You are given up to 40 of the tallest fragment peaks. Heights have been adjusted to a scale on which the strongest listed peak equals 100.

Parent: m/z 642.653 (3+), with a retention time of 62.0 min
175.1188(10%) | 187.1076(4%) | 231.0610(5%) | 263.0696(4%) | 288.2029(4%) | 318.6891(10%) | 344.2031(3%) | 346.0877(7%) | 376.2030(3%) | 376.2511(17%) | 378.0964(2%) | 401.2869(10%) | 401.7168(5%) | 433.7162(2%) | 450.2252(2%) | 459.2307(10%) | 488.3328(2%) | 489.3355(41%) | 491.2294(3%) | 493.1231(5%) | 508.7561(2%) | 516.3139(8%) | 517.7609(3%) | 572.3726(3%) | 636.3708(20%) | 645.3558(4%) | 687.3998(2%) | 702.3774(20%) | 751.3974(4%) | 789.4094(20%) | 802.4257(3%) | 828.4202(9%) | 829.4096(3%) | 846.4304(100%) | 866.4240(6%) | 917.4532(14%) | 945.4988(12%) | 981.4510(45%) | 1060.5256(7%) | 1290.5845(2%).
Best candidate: (tmtpro)-ALM(ox)DDDVGSGEDLLR (prob. 99%)
PTMs: a TMTpro tag on the N-terminus and oxidation on M3 | Monoisotopic mass: 1924.9373 Da | Source protein: Talin-2 (Tln2, Q71LX4) | Location: 600-614
Fragment annotation: 175.1188 -> y1, 231.0610 -> internal DD, 263.0696 -> internal M(ox)D, 288.2029 -> y2, 346.0877 -> internal DDD, 376.2511 -> b1, 378.0964 -> internal M(ox)DD, 401.2869 -> y3, 489.3355 -> b2, 493.1231 -> internal M(ox)DDD, 516.3139 -> y4, 572.3726 -> b3-CH4SO, 636.3708 -> b3, 645.3558 -> y5, 687.3998 -> b4-CH4SO, 702.3774 -> y6, 751.3974 -> b4, 789.4094 -> y7, 802.4257 -> b5-CH4SO, 828.4202 -> y8-H2O, 829.4096 -> y8-NH3, 846.4304 -> y8, 866.4240 -> b5, 917.4532 -> b6-CH4SO, 945.4988 -> y9, 981.4510 -> b6, 1060.5256 -> y10, 1290.5845 -> y12

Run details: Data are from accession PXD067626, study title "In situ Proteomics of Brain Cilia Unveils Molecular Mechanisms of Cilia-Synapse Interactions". The sample was obtained from Mus musculus. The sample: extract: streptavidin-enriched biotinylated proteins; fraction: fraction 1. Peptides were generated by digestion with trypsin. These are HCD spectra.